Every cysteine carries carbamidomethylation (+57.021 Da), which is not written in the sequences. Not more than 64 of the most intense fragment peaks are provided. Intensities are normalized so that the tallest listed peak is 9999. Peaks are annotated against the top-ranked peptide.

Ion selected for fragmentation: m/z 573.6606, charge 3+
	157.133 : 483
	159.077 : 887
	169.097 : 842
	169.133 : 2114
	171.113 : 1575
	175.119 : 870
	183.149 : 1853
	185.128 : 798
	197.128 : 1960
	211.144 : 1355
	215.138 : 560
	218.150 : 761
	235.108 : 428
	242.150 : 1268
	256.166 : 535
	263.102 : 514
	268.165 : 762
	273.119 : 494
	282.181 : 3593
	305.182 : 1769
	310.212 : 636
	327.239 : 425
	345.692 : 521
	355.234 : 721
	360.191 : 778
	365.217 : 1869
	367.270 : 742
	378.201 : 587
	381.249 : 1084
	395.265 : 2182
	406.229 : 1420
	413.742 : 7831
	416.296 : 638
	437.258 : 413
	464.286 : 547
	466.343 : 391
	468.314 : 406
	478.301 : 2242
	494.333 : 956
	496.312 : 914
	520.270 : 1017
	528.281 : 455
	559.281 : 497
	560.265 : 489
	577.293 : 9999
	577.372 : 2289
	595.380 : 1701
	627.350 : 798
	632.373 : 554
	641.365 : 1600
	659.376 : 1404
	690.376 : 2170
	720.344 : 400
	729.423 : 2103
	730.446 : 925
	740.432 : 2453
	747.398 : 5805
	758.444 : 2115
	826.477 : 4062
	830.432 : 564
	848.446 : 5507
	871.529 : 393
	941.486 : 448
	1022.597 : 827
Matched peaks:
mz,ion
218.150,y2
305.182,y3
406.229,y4
520.270,y5
577.293,y6
690.376,y7
345.692,y7++
747.398,y8
848.446,y9
197.128,b2
310.212,b3
381.249,b4
494.333,b5
595.380,b6
758.444,b7
871.529,b8
559.281,y6-H2O
560.265,y6-NH3
830.432,y9-H2O
577.372,b6-H2O
740.432,b7-H2O
169.133,a2
730.446,a7
157.133,int. IA-CO
159.077,int. TG
183.149,int. PI-CO
185.128,int. IA
211.144,int. PI
215.138,int. LT
273.119,int. GNT
282.181,int. PIA
360.191,int. LTY-H2O
378.201,int. LTY
395.265,int. PIAL
496.312,int. PIALT
659.376,int. PIALTY
Proposed sequence: VPIALTYITGIGNTSAK [almost certain]
Mods: none; Share of listed intensity explained: 65%; Bonds covered: 14 of 16; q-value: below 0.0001
Looks chimeric with: VAALLSGDVDFIAPVPPTDLKR, 4+, precursor 574.32. Ions: b2 171.113, y1 175.119, b3 242.150, b4 355.234, y3 416.296, b5 468.314, y5 632.373, y6 729.423, y7 826.477, b10 941.486, y9 1022.597

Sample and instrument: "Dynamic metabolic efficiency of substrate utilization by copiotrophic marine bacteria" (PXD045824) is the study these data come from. The study covers Alteromonas macleodii and Ruegeria pomeroyi DSS-3. Digestion protease: trypsin. The instrument was Orbitrap Fusion.